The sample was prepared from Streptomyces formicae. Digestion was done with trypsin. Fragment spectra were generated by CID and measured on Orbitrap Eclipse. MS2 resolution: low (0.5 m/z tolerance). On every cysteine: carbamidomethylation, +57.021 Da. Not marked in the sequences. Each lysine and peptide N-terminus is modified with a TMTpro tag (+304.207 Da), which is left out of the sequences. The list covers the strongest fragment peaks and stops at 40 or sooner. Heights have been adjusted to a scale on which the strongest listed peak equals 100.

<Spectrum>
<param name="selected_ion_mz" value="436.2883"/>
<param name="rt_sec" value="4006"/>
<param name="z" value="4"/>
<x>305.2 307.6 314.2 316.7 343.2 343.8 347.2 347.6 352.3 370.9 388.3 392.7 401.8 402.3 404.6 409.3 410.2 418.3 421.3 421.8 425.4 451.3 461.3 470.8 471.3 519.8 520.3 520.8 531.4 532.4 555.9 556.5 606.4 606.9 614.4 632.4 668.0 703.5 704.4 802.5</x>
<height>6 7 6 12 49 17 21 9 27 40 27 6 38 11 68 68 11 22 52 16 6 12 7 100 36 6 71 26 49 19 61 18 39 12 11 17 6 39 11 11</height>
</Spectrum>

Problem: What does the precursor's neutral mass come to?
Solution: 1741.124 Da; that is (m/z − 1.00728) times 4.

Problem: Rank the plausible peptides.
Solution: LITAVVKPHR (99%)

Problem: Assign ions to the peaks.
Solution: 314.2 y5^3+; 347.6 y6^3+; 352.3 b4^2+; 370.9 y7^3+; 392.7 b5-18^2+; 401.8 b5^2+; 404.6 y8^3+; 409.3 y3; 410.2 y3 iso1; 418.3 b1; 421.3 y4^2+; 451.3 b6^2+; 470.8 y5^2+; 520.3 y6^2+; 531.4 b2; 532.4 b2 iso1; 555.9 y7^2+; 606.4 y8^2+; 614.4 b3-18; 632.4 b3; 703.5 b4; 704.4 b4 iso1; 802.5 b5